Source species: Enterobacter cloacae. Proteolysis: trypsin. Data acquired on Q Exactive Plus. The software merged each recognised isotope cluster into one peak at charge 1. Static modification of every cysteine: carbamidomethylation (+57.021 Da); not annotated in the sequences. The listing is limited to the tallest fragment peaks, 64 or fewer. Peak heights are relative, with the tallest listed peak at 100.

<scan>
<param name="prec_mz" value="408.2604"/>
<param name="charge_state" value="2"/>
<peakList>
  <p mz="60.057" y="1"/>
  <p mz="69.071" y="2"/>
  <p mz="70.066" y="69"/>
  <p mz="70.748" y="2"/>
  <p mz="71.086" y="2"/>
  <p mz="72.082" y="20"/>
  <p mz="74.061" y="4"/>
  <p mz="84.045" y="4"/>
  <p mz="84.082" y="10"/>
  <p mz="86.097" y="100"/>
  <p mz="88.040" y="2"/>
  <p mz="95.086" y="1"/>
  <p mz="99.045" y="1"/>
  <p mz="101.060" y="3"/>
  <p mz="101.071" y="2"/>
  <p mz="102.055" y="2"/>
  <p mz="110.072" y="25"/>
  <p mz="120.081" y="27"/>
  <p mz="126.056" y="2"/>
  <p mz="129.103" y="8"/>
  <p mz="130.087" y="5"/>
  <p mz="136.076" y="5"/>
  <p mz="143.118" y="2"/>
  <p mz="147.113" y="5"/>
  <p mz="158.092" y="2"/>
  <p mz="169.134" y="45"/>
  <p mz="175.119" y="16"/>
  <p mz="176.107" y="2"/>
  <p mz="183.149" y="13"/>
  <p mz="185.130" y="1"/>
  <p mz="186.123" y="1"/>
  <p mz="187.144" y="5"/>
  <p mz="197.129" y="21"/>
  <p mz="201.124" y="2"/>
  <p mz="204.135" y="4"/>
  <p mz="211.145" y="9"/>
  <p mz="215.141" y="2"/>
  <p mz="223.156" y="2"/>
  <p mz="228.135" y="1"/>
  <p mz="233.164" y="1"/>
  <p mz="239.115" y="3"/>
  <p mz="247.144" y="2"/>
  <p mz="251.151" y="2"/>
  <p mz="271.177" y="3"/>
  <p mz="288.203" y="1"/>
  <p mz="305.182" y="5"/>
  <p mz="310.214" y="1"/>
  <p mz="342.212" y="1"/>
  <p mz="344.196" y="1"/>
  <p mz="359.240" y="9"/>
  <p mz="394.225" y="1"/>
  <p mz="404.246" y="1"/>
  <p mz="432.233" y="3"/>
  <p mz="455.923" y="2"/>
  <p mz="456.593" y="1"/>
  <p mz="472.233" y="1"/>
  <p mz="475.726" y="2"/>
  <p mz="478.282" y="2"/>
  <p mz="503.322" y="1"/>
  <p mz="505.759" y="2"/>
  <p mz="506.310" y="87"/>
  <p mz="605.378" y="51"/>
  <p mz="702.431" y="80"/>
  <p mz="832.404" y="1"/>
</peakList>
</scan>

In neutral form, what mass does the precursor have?
From (m/z − 1.00728) × 2 we get 814.506 Da.

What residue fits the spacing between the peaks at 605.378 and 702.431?
Observed difference: 97.053. Matching residue: proline (P). Residue mass: 97.053.

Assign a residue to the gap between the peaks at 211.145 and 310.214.
The two peaks differ by 99.069; this matches valine (V), residue mass 99.068.

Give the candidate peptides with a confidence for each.
LPVFALR 0.99

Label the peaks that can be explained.
175.12: y1+
288.20: y2+
359.24: y3+
506.31: y4+
605.38: y5+
702.43: y6+
211.15: b2+
310.21: b3+
158.09: y1-NH3+
271.18: y2-NH3+
342.21: y3-NH3+
183.15: a2+
169.13: int(PV-CO)
185.13: int(AL)
197.13: int(PV)
247.14: int(VF)
344.20: int(PVF)
70.07: P immonium
72.08: V immonium
86.10: L/I immonium
120.08: F immonium

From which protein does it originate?
protein O-GlcNAc transferase (HWQ14_13485, A0A7H8UL77), residues 839 to 845.